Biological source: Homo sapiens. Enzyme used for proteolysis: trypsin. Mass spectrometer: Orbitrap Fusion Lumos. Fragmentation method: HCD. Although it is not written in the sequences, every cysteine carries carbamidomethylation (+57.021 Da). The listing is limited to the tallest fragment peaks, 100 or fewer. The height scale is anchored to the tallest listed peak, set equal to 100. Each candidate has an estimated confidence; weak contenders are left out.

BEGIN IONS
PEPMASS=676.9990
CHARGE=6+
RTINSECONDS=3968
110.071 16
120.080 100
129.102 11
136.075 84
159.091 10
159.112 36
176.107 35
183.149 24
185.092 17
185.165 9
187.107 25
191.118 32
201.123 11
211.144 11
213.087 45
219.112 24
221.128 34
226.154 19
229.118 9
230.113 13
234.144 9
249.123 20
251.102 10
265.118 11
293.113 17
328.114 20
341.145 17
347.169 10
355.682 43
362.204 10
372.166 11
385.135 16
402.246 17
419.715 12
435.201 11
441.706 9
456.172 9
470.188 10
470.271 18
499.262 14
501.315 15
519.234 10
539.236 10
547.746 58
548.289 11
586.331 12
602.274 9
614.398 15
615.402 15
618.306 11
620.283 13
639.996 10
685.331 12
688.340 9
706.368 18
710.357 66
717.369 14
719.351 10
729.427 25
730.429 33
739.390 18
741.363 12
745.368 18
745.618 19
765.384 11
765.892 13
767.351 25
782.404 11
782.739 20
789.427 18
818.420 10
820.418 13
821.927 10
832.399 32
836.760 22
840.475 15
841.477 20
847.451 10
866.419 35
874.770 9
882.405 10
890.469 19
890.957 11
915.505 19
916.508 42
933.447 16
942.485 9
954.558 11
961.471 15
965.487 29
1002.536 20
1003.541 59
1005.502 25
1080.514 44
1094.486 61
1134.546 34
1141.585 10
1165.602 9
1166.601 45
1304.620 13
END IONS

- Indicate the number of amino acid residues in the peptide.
  Residue count: 35.

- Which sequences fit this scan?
  FTFSHFVVDPDQEYEVTVHHLPKPIPDGDPNHQSK
P(correct): 0.99

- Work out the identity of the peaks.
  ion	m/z
immonium F	120.080
immonium Y	136.075
y6	710.357
y10	1094.486
y10++	547.746
int(DP)	213.087
b9	1080.514
y6++	355.682
b7	866.419
a2	221.128
b8	965.487
b6	767.351
int(LP-CO)	183.149
y22+++	836.760
int(DPD)	328.114
y21+++ M+1	782.739
b2	249.123
int(PK)	226.154
y20+++	739.390
y19+++	706.368
int(DP-CO)	185.092
int(PDQ)	341.145
int(EY)	293.113
immonium H	110.071
int(PDGD)	385.135
y4	499.262
b5	620.283
y14++ M+1	765.892
y12	1304.620
y15+++	548.289
y14++	765.384
y1-H2O	129.102
int(EY-CO)	265.118
y21+++	782.404
int(FSH)	372.166
int(VT)	201.123
int(LP)	211.144
y6-NH3++	347.169
int(PDQE)	470.188
y15++	821.927
y8	882.405
y10-NH3++	539.236
y3	362.204
int(FSHF)	519.234
int(EV)	229.118
int(DPDQ)	456.172
y2	234.144
b5-H2O	602.274
y8++	441.706

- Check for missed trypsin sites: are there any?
  There are none.

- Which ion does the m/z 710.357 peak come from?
  Peak at m/z 710.357, assigned y6: the last 6 residues (PNHQSK), charge 1+.